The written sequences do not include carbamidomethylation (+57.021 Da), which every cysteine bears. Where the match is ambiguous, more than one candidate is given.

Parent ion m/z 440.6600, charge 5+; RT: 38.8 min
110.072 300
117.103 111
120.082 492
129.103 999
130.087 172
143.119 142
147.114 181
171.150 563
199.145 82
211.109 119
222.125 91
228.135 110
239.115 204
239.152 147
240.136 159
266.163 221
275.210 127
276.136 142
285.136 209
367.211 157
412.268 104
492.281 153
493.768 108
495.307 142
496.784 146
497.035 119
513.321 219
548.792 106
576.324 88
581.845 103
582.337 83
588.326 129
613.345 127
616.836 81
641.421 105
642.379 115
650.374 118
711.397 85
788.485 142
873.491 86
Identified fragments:
* 147.114 = y1+
* 275.210 = y2+
* 412.268 = y3+
* 513.321 = y4+
* 641.421 = y5+
* 788.485 = y6+
* 581.845 = y9++
* 650.374 = y10++
* 582.337 = y14+++
* 199.145 = b2+
* 129.103 = y1-H2O+
* 130.087 = y1-NH3+
* 495.307 = y4-H2O+
* 171.150 = a2+
* 228.135 = internal-VQ
* 239.115 = internal-TH
* 266.163 = internal-HK
* 276.136 = internal-QF
* 285.136 = internal-FH
* 367.211 = internal-KTH
* 110.072 = imm H
* 120.082 = imm F
Candidates:
1. VVQKGLQFHFQVFKTHKK (0.99)
Modified residues: none | Monoisotopic mass: 2198.2477 Da | Intensity explained: 70% | Bond coverage: 10 of 17 | From protein: Histone-lysine N-methyltransferase SETMAR (SETMAR, Q53H47) | Location: 132-149 | Taxon: Homo sapiens | Measured neutral mass: 2198.264 Da | Order not fixed by the main ion series: Q3-K4, G5-F8, F10-V12

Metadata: Sampled organism(s): Homo sapiens. Enzyme used for proteolysis: trypsin. MS2 fragmentation method: HCD.